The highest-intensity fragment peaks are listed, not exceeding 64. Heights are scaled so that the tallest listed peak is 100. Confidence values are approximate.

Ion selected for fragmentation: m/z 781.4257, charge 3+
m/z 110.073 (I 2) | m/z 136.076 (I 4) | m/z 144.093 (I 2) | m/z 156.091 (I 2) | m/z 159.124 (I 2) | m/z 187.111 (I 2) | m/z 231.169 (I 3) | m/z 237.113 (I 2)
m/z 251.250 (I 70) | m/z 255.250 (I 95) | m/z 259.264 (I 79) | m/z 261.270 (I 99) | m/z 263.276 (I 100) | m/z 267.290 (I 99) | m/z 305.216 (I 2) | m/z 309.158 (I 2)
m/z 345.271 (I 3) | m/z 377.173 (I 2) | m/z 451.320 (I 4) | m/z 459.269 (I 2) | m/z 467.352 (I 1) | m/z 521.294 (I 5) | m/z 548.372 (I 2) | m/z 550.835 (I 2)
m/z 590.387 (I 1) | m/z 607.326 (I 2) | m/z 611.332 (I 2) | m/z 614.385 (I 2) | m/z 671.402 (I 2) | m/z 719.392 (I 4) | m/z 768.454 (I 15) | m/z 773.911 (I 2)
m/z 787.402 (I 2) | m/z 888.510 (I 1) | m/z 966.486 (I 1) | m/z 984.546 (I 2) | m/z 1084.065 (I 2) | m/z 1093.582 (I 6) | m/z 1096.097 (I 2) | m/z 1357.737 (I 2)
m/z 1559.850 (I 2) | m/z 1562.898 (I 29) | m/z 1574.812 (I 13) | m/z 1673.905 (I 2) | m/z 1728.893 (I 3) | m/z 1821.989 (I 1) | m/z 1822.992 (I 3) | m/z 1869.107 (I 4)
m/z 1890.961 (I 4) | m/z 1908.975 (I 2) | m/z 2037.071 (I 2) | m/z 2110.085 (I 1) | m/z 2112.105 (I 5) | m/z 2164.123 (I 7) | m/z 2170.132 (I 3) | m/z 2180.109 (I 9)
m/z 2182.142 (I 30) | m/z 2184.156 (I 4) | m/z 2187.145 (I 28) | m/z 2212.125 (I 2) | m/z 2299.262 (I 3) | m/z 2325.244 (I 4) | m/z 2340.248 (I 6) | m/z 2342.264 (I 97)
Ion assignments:
| m/z | ion |
|---|---|
| 2342.26 | p |
| 768.45 | y4 |
| 1574.81 | b8 |
| 521.29 | b2 |
| 451.32 | y1 |
| 136.08 | immonium Y |
| 1728.89 | b10 |
| 671.40 | y3 |
| 984.55 | y6 |
| 305.22 | intact tag |
| 614.39 | y2 |
| 550.84 | b4^2+ |
| 1821.99 | y10 |
Suggested sequence: (+304.21)-TDFK(+304.21)EESEPGYK(+304.21) 90%
Chemical formula: C87[13C]21H167N17[15N]6O33 | Calculated mass: 2341.2623 Da | Cleavages seen: 7 of 11 | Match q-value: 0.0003 | Neutral mass: 2341.255 Da | Order taken from the database: T1-D2, F3-K4, S7-E8

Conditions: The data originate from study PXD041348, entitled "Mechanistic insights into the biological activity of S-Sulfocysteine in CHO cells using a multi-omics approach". Taxon: Cricetulus griseus. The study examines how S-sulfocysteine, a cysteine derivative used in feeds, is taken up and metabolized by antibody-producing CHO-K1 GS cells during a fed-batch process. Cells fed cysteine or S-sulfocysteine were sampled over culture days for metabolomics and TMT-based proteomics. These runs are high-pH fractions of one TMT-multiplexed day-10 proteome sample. Sample details: run type: fraction series; strain: CHO-K1 GS; material: cells; extract: tryptic peptides, high pH reversed-phase fraction; fraction: fraction 2. The digesting enzyme was trypsin. Spectra were acquired on timsTOF Pro.